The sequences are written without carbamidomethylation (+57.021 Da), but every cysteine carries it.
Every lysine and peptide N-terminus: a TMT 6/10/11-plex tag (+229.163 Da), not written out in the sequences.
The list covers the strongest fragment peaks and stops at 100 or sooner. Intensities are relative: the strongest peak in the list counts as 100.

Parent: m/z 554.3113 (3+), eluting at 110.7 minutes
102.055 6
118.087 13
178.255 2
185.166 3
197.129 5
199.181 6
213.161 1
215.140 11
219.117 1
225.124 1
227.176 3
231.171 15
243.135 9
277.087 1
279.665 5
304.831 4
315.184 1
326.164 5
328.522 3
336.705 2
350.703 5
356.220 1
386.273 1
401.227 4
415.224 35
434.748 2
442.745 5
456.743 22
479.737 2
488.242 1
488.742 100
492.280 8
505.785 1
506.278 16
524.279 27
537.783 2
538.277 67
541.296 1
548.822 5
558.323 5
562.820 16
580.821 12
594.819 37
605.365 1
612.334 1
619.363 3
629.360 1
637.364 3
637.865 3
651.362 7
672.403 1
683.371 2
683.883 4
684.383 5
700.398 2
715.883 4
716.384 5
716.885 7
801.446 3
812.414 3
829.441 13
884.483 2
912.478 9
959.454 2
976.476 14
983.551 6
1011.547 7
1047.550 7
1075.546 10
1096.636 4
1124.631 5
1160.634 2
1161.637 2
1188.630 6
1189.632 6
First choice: RGDAAEM[+15.9949]VLIELV - very high
Mods: oxidation on M7; Chemical formula: C69[13C]4H126N17[15N]O23S; Protein match: Large ribosomal subunit protein bL17 (rplQ, B8G1Z5); Measured neutral mass: 1659.912 Da; Stretches of unproven order: G2-D3
Matched peaks: 488.742: b7^2, 538.277: b8^2, 594.819: b9^2, 415.224: b6^2, 231.171: y2, 976.476: b7, 829.441: b6, 118.087: y1, 215.140: int(IE-28), 1075.546: b8, 912.478: b7-64, 243.135: int(IE), 1011.547: b8-64, 1047.550: a8, 716.885: b11^2 M+2, 651.362: b10^2, 1189.632: b9 M+1, 1188.630: b9, 102.055: immonium E, 199.181: int(LI-28), 558.323: b3, 1124.631: b9-64, 716.384: b11^2 M+1, 279.665: b3^2, 350.703: b5^2, 715.883: b11^2, 227.176: int(LI), 812.414: b6-17, 801.446: a6, 700.398: b5, 683.371: b5-17, 1161.637: a9 M+1, 1160.634: a9, 479.737: b7-18^2, 959.454: b7-17, 277.087: int(EM[+15.9949]), 629.360: b4, 541.296: b3-17, 356.220: int(LIE), 612.334: b4-17, 315.184: b4^2, 225.124: int(IE-18), 672.403: a5, 386.273: b1, 213.161: y2-18

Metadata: The sample material stems from Desulfitobacterium hafniense DCB-2. Digestion of the proteins employed trypsin. The instrument was Orbitrap Fusion Lumos, and the fragmentation method was HCD.